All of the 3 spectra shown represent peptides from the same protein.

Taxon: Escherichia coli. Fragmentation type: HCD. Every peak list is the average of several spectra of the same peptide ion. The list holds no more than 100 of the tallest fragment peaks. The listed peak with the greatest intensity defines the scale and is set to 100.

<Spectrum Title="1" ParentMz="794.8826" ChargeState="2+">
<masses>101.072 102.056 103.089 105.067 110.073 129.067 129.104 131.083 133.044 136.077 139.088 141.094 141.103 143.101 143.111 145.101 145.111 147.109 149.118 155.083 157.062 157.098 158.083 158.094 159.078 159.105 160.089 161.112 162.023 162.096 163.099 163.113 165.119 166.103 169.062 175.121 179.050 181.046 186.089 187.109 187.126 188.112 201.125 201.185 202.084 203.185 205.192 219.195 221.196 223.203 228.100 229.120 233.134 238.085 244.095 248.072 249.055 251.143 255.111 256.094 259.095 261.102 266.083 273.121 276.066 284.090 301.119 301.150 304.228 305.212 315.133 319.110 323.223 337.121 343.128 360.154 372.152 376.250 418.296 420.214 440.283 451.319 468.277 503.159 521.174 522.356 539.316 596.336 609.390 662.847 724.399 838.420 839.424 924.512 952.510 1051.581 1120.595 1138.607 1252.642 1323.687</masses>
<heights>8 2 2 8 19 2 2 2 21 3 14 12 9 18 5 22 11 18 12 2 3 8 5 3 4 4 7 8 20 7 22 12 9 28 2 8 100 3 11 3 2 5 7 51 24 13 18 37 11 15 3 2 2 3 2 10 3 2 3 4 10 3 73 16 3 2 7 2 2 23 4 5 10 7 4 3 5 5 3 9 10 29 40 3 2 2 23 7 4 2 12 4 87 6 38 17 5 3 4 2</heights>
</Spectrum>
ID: (itraq8)-YAGQDIVSNASC(cam), 0.99
Ion assignments: y1 = 179.050, b5 = 839.424, y2 = 266.083, b1 = 468.277, b6 = 952.510, whole tag = 305.212, b2 = 539.316, imm C(cam) = 133.044, b7 = 1051.581, internal SNA = 273.121, b4 = 724.399, a1 = 440.283, y2-H2O = 248.072, imm Q = 101.072, b3 = 596.336, y3 = 337.121, internal GQD = 301.119, a6 = 924.512, y3-H2O = 319.110, internal AGQD = 372.152, b8-H2O = 1120.595, b9 = 1252.642, imm Y = 136.077, internal SNAS = 360.154, b8 = 1138.607, internal SNA-H2O = 255.111, b10 = 1323.687, internal VSN = 301.150, y5-NH3 = 521.174

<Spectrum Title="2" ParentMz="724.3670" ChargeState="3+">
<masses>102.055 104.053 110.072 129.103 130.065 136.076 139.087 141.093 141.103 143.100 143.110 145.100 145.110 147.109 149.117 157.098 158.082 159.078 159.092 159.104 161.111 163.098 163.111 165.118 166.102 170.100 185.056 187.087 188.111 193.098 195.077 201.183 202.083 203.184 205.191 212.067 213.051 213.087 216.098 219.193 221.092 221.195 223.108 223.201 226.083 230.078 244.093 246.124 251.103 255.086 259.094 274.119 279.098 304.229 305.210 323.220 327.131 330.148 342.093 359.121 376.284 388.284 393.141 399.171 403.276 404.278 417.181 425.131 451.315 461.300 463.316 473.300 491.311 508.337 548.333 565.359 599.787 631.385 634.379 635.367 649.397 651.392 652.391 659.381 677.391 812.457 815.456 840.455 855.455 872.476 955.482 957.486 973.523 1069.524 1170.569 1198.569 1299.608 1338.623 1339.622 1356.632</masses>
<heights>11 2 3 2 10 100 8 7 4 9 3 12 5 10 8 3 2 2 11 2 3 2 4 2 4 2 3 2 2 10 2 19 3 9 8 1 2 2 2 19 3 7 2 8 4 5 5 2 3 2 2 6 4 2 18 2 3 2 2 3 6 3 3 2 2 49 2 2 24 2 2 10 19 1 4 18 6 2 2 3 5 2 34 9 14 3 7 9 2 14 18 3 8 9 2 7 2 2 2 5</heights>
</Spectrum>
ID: (itraq8)-VSWYDNETGYSNK(itraq8), 0.99
Ion assignments: imm Y = 136.076, b1 = 404.278, y3 = 652.391, y1 = 451.315, b2 = 491.311, whole tag = 305.210, y2 = 565.359, b5 = 955.482, y5 = 872.476, b3 = 677.391, imm W = 159.092, imm E = 102.055, internal GY-CO = 193.098, b2-H2O = 473.300, b4 = 840.455, b6 = 1069.524, b3-H2O = 659.381, y6 = 973.523, b7 = 1198.569, y4 = 815.456, a1 = 376.284, internal SW = 274.119, internal DN = 230.078, a3 = 649.397, internal NE = 244.093, b9 = 1356.632, internal NE-H2O = 226.083, internal YD = 279.098, y2-NH3 = 548.333, internal YS = 251.103, y3-NH3 = 635.367, internal DNE = 359.121, internal SN = 202.083, internal GY = 221.092, a4 = 812.457, internal YDN = 393.141, internal YS-CO = 223.108, internal SW-CO = 246.124, internal TG = 159.078, y3-H2O = 634.379, b9-H2O+i = 1339.622, a7 = 1170.569, b9-H2O = 1338.623, internal NE-CO = 216.098, y5-NH3 = 855.455, b8 = 1299.608, a2 = 463.316

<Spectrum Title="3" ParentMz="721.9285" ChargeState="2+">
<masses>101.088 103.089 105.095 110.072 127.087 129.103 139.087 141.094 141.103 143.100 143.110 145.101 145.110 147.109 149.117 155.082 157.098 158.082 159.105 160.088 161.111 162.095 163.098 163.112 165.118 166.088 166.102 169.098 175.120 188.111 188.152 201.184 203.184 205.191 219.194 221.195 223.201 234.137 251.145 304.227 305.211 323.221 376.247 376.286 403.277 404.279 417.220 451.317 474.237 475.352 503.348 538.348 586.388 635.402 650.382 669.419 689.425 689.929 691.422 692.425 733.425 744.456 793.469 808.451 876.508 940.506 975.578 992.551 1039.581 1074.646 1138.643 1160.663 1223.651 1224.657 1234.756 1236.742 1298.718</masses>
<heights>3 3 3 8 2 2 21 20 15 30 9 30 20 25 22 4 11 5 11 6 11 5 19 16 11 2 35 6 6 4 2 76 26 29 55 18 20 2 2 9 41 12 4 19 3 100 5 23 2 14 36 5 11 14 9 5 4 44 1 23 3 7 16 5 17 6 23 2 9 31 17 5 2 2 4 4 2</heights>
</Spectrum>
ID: (itraq8)-VVM(ox)TGPSK(itraq8), 0.99
Ion assignments: b1 = 404.279, precursor-CH4SO^2 = 689.929, whole tag = 305.211, b2 = 503.348, y7-CH4SO = 975.578, y1 = 451.317, y4 = 692.425, a1 = 376.286, y6-CH4SO = 876.508, y5 = 793.469, a2 = 475.352, y3 = 635.402, b3-CH4SO = 586.388, y7 = 1039.581, b3 = 650.382, b5-CH4SO = 744.456, y6 = 940.506, b5 = 808.451, y2 = 538.348, b4-H2O = 733.425

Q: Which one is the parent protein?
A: Glyceraldehyde-3-phosphate dehydrogenase A (gapA, P0A9B2).

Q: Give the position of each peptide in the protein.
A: VVMTGPSK (117-124), YAGQDIVSNASC (139-150), VSWYDNETGYSNK (309-321).

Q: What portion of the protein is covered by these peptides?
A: 33/331 residues (10%).